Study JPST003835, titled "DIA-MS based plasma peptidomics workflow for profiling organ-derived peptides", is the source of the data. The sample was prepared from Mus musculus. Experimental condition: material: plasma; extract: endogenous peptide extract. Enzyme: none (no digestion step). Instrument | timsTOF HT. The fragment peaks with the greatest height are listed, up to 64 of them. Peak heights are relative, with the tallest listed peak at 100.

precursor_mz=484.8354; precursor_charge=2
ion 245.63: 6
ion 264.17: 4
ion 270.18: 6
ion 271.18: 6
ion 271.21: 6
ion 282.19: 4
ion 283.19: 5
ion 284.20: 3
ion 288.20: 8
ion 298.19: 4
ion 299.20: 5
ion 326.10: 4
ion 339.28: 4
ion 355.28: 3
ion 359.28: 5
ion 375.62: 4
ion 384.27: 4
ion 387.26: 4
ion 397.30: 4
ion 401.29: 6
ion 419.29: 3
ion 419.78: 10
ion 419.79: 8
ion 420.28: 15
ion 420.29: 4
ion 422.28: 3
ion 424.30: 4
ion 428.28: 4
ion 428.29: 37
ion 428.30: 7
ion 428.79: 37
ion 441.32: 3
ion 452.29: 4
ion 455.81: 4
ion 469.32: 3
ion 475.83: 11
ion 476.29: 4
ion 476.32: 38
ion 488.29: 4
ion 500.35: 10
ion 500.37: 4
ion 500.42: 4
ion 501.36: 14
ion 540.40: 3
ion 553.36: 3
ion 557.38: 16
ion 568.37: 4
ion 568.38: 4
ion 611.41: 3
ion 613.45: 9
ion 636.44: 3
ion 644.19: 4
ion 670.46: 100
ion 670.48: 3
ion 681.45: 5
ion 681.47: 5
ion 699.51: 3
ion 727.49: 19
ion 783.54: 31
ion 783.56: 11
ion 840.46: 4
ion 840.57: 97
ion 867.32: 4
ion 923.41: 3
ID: KGLGLVIRL (confidence 99%)
PTMs: none; Error: +2.1 ppm; Matched intensity: 55%; Bond coverage: 8 of 8; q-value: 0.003; Protein match: Stalled ribosome sensor GCN1 (Gcn1, E9PVA8); Species: Mus musculus; Measured neutral mass: 967.656 Da; Order not fixed by the main ion series: none
Marked peaks:
* 270.18 = internal-GLV
* 271.18 = y2-NH3
* 271.21 = a3
* 282.19 = b3-NH3
* 284.20 = internal-LGL
* 288.20 = y2
* 299.20 = b3
* 401.29 = y3
* 419.29 = b8^2+
* 441.32 = a5
* 452.29 = b5-NH3
* 469.32 = b5
* 475.83 = prec-H2O^2+
* 476.32 = prec-NH3^2+
* 500.35 = y4
* 568.38 = b6
* 613.45 = y5
* 670.46 = y6
* 681.47 = b7
* 783.54 = y7
* 840.57 = y8